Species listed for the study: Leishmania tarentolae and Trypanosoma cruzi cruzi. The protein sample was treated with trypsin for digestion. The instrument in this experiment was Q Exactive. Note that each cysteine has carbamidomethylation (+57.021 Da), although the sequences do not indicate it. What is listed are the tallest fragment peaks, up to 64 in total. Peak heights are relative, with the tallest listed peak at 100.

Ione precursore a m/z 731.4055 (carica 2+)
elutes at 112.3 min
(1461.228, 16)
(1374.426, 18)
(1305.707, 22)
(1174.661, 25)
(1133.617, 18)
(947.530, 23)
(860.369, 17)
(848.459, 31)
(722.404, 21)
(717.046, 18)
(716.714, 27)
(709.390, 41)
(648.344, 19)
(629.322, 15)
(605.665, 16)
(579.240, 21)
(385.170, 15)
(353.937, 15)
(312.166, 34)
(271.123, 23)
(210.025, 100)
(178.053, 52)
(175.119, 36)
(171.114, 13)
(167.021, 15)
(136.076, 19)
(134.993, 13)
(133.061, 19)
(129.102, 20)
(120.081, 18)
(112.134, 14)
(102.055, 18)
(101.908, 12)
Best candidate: MRNIVSLFATPGR
Confidence: 0.99
Modifications: none | Formula: C64H108N20O17S | Monoisotopic mass: 1460.7922 Da | Backbone bonds with an ion: 6 of 12 | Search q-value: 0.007 | Precursor neutral mass: 1460.796 Da
Matched peaks:
immonium F: 120.081
y_1: 175.119
b_2-NH3: 271.123
y_3-NH3: 312.166
b_3-NH3: 385.170
y_6: 648.344
parent-H2O²⁺: 722.404
y_8: 848.459
y_9: 947.530
b_10: 1133.617
y_11: 1174.661